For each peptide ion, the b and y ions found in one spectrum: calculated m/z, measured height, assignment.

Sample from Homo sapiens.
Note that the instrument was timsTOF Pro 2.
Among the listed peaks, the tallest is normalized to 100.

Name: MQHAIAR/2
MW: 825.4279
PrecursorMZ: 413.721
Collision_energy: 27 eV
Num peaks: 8
246.156 22 y2
359.240 26 y3
397.165 12 b3
430.277 100 y4
468.202 4 b4
567.336 77 y5
581.286 6 b5
695.395 13 y6

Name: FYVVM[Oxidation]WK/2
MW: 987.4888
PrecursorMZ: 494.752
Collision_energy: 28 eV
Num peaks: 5
311.139 46 b2
333.192 92 y2
579.296 100 y4
678.364 54 y5
841.428 31 y6

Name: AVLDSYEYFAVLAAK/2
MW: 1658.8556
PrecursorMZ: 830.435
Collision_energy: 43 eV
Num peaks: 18
218.150 43 y2
284.197 76 b3
289.187 10 y3
399.224 41 b4
402.271 70 y4
486.256 38 b5
501.340 100 y5
572.377 48 y6
719.445 22 y7
882.508 32 y8
1011.551 32 y9
1088.494 33 b9
1159.531 62 b10
1174.614 9 y10
1258.599 43 b11
1261.646 11 y11
1376.673 20 y12
1489.757 59 y13

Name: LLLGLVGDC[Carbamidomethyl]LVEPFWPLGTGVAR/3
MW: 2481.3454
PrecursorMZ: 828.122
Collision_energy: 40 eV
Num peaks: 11
385.730 53 y8(2+)
397.281 100 b4
510.365 61 b5
560.315 14 y6
600.830 58 y11(2+)
609.433 63 b6
770.452 13 y8
956.531 70 y9
1200.652 13 y11
1282.708 76 b12
1428.763 16 y13

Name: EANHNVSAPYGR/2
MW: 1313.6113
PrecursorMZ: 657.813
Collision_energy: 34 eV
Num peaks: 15
175.119 32 y1
452.189 54 b4
492.257 67 y4
563.294 28 y5
566.232 64 b5
650.326 100 y6
665.300 36 b6
749.394 69 y7
752.332 20 b7
823.369 28 b8
863.437 36 y8
920.422 25 b9
1000.496 8 y9
1083.485 17 b10
1114.539 34 y10

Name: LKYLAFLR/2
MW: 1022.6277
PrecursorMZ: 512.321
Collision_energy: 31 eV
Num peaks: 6
405.250 73 b3
435.271 7 y3
506.309 76 y4
619.393 54 y5
782.456 100 y6
910.551 34 y7